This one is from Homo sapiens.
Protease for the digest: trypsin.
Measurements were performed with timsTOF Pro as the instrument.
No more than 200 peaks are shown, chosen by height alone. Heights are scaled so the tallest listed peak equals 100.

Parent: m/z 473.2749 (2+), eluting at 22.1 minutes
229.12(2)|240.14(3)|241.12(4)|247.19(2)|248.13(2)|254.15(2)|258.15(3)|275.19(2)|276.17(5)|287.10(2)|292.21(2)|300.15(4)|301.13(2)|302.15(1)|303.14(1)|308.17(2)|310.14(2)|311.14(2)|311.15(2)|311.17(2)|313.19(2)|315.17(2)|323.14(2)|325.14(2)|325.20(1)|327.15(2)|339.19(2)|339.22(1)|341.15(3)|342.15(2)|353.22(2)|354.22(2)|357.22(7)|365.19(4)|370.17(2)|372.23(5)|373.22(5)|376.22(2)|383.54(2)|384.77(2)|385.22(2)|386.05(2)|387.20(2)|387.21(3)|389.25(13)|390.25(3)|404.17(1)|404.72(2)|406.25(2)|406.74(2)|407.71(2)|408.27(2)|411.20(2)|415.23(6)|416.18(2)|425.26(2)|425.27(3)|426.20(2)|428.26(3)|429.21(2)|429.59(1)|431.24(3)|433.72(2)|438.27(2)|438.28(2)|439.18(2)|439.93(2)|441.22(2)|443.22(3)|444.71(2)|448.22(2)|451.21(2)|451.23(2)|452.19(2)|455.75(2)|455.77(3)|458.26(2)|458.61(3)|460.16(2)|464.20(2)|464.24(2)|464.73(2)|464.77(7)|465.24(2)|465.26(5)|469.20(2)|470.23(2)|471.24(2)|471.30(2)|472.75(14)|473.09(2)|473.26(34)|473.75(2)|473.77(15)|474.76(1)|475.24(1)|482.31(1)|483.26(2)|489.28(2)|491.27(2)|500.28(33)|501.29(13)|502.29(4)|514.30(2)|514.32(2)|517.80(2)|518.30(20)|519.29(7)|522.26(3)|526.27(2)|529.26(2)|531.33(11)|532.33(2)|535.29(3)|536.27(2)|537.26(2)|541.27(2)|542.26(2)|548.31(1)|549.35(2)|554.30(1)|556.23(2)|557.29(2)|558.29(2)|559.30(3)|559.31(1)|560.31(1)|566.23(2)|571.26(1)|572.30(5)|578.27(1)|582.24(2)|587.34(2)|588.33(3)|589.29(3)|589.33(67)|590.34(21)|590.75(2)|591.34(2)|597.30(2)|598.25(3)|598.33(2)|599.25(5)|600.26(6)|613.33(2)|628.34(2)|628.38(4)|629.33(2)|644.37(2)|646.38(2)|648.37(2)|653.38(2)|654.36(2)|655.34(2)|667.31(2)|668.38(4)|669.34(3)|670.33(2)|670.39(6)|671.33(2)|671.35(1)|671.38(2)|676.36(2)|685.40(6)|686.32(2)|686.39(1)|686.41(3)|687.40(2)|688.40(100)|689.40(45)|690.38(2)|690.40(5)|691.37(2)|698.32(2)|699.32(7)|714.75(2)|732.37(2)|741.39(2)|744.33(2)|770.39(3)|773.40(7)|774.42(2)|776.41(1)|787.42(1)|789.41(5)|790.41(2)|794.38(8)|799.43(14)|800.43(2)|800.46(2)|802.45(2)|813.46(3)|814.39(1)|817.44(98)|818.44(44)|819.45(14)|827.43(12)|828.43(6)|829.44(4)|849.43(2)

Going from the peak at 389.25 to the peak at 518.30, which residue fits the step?
The step is 129.05; glutamate (E) has residue mass 129.04 and matches it.

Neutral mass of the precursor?
That works out to 944.535 Da: (m/z − 1.00728) × 2.

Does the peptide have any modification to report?
None to report.

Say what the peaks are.
276.17 [y2 +TR], 389.25 [y3 +L], 518.30 [y4 +E], 589.33 [y5 +A], 688.40 [y6 +V], 817.44 [y7 +E], 258.15 [b2 +KE], 357.22 [b3 +V], 428.26 [b4 +A], 557.29 [b5 +E], 670.39 [b6 +L], 372.23 [y3-NH3], 500.28 [y4-H2O], 572.30 [y5-NH3], 671.38 [y6-NH3], 799.43 [y7-H2O], 240.14 [b2-H2O], 241.12 [b2-NH3], 464.77 [precursor-NH3++], 300.15 [int(EVA)], 390.25 [y3 M+1], 501.29 [y4-H2O M+1], 502.29 [y4-H2O M+2], 590.34 [y5 M+1], 591.34 [y5 M+2], 689.40 [y6 M+1], 690.40 [y6 M+2], 800.43 [y7-H2O M+1], 818.44 [y7 M+1], 819.45 [y7 M+2]

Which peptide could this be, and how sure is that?
  KEVAELTR 99%